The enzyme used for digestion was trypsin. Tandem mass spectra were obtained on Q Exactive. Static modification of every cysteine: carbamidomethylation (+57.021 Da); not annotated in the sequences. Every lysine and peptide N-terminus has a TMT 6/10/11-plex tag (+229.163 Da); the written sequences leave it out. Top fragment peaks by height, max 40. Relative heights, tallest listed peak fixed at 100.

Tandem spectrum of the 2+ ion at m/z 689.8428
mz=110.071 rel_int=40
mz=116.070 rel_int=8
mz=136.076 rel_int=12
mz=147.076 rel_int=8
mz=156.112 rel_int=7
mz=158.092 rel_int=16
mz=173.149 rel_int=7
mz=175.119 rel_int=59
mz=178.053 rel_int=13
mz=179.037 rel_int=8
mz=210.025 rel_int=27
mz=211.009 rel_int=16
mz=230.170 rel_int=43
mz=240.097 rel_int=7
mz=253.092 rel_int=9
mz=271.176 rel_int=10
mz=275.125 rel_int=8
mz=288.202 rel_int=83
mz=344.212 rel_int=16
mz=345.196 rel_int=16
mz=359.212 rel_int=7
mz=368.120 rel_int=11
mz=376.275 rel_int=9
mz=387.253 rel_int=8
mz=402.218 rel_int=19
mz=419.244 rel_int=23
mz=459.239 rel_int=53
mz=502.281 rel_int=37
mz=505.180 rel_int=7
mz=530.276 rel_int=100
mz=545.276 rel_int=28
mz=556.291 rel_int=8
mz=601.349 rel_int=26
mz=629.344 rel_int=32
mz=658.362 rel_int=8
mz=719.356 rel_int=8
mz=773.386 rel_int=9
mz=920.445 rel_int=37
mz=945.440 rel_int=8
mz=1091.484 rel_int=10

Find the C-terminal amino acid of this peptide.
That is arginine (R).

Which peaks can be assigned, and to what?
136.076: immonium Y
158.092: y1-NH3
175.119: y1
230.170: whole tag
271.176: y2-NH3
288.202: y2
344.212: b1
459.239: b2
556.291: b3
719.356: b4
920.445: y7
1091.484: b7

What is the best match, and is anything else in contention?
NDPYEQDIR (99%)

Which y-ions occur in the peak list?
y1, y2 and y7.

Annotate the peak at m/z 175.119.
m/z: 175.119 | Ion: y1 | Description: the last residue (R), charge 1+

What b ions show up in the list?
b1, b2, b3, b4 and b7.